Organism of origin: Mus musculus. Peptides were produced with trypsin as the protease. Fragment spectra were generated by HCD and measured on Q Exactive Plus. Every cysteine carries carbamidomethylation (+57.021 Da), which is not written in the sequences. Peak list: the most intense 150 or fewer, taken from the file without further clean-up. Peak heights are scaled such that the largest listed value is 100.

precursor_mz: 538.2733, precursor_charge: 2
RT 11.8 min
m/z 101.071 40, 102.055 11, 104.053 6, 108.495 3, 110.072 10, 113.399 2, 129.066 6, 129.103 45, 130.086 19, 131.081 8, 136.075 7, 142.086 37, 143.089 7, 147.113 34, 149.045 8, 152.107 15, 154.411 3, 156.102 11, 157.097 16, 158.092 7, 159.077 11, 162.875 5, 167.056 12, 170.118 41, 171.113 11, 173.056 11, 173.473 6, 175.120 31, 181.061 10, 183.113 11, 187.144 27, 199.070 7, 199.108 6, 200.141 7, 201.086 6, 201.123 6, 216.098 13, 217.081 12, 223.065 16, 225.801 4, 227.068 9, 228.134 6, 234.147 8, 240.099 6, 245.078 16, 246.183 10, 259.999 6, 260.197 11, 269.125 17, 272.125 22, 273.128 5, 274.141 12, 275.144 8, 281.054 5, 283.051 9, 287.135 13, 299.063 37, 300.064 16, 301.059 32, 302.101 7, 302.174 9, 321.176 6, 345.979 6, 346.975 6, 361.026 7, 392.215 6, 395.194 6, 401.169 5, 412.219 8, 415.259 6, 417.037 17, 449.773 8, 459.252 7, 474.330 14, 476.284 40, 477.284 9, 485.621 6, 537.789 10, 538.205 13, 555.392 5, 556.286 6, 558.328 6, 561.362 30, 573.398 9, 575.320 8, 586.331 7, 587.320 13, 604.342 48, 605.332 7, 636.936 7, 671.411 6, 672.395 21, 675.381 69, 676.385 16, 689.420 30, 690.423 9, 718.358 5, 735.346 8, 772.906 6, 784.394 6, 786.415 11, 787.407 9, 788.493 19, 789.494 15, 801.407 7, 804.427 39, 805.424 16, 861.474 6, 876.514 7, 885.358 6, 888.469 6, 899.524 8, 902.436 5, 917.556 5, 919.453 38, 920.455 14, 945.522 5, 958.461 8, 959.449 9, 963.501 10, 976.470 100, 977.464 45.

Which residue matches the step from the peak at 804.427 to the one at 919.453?
Gap: 115.026 | Match: aspartate (D) | Residue mass: 115.027

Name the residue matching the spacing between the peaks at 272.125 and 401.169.
Between the peaks lies a gap of 129.044, matching glutamate (E), for which the residue mass is 129.043.

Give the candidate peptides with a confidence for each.
VGDEAQSK(+86.04)R
Match confidence: 0.90

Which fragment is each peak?
imm(Q) = 101.071, imm(E) = 102.055, a2 = 129.103, b2 = 157.097, y1-17 = 158.092, y1 = 175.120, internal-AQS-18 = 269.125, b3 = 272.125, b3 13C = 273.128, internal-AQS = 287.135, internal-GDE = 302.101, b4 = 401.169, y3 = 476.284, y3 13C = 477.284, y4-18 = 586.331, y4-17 = 587.320, y4 = 604.342, y5 = 675.381, y5 13C = 676.385, y6-18 = 786.415, y6 = 804.427, y6 13C = 805.424, y7 = 919.453, y7 13C = 920.455, y8-18 = 958.461, y8-17 = 959.449, y8 = 976.470

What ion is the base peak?
m/z 976.470 corresponds to y8, i.e. the last 8 residues (GDEAQSKR), charge 1+.